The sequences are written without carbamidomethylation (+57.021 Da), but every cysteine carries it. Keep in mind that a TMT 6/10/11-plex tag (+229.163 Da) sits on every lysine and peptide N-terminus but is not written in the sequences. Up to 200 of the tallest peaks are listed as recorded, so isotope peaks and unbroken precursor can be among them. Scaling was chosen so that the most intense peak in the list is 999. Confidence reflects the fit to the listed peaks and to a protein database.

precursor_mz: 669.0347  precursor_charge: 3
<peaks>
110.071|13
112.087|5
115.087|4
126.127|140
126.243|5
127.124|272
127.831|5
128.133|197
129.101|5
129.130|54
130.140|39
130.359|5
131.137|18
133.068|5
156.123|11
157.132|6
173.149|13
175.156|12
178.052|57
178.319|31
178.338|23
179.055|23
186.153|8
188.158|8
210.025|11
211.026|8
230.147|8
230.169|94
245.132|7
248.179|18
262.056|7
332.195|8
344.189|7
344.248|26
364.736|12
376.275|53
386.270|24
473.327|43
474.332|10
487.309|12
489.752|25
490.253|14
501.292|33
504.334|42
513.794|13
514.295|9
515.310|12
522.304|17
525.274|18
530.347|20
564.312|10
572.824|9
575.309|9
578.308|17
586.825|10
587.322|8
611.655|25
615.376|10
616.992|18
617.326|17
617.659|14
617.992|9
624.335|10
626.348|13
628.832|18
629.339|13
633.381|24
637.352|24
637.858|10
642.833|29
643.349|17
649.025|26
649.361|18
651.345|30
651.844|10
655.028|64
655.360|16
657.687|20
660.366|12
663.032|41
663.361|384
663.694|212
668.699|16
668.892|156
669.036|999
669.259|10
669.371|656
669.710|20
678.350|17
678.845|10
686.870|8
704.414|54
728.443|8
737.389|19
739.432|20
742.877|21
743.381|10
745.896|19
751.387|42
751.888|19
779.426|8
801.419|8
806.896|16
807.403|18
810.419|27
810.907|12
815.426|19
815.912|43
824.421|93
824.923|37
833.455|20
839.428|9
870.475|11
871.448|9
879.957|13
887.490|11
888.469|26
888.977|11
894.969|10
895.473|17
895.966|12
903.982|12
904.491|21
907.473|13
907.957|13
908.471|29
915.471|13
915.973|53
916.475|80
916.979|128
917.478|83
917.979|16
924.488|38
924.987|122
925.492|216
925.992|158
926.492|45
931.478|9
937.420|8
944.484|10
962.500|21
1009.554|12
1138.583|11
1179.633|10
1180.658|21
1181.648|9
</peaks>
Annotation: Imm-R-NH3 = 112.087, reporter = 126.127, reporter = 127.124, reporter = 128.133, reporter = 129.130, reporter = 130.140, reporter = 131.137, tag ion = 230.169, y1 = 376.275, b1 = 386.270, y2-NH3 = 487.309, y2 = 504.334, b6-NH3^2+ = 513.794, b6-NH3^2+ isotope = 514.295, b2 = 515.310, b6^2+ = 522.304, b7-NH3^2+ = 578.308, b7^2+ = 586.825, b7^2+ isotope = 587.322, a3 = 615.376, b3-NH3 = 626.348, y3 = 633.381, b8-NH3^2+ = 642.833, b8^2+ = 651.345, b8^2+ isotope = 651.844, p-H2O^3+ = 663.032, p-NH3^3+ = 663.361, p-NH3^3+ isotope = 663.694, p^3+ = 669.036, p^3+ isotope = 669.371, p^3+ 2nd isotope = 669.710, b9-NH3^2+ = 678.350, b9^2+ = 686.870, y4 = 704.414, y10-NH3^2+ = 737.389, b4-NH3 = 739.432, b10-NH3^2+ = 742.877, b10-NH3^2+ isotope = 743.381, y10^2+ = 745.896, b10^2+ = 751.387, b10^2+ isotope = 751.888, y11-H2O^2+ = 801.419, b11-NH3^2+ = 806.896, b11-NH3^2+ isotope = 807.403, y11^2+ = 810.419, y5 = 833.455, b5-NH3 = 870.475, b5 = 887.490, y6-H2O = 944.484, y6 = 962.500
Potential peptides:
1) REQLMREEAEQK | high
Modifications: only the fixed ones; Precursor mass error: -0.3 ppm; Explained intensity: 61%; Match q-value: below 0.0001; Protein: Caprin-1 (CAPRIN1, Q14444); Measured neutral mass: 2004.082 Da

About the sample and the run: Biological source: Homo sapiens. Protein digestion was performed with trypsin. Mass spectrometer: Orbitrap Fusion Lumos. Fragmentation method: HCD.